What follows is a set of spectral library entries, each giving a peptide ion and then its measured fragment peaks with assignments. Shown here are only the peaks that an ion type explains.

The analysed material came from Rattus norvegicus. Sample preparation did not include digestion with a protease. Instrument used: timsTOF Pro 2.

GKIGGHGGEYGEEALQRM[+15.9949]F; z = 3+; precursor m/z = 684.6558
365.187 (4%)[internal-IGGH] 405.214 (2%)[y3-CH4SO] 469.219 (10%)[y3] 507.234 (5%)[b11 2+] 533.276 (5%)[b6-NH3]
597.273 (20%)[y4] 646.359 (7%)[y5-CH4SO] 710.359 (28%)[y5] 717.397 (7%)[y6-CH4SO] 781.392 (20%)[y6]
793.386 (1%)[b9] 846.438 (4%)[y7-CH4SO] 892.421 (3%)[y7-H2O] 910.434 (15%)[y7] 928.462 (2%)[a10]
956.452 (10%)[b10] 995.456 (2%)[b11-H2O] 1013.484 (3%)[b11] 1096.496 (5%)[y9] 1114.514 (5%)[a12]
1142.521 (27%)[b12] 1243.568 (5%)[a13] 1259.561 (1%)[y10] 1271.558 (40%)[b13] 1455.676 (21%)[b15]
1739.832 (10%)[b17] 1866.829 (14%)[y17] 1886.843 (20%)[b18] 2051.940 (100%)[precursor]
Match probability: 99%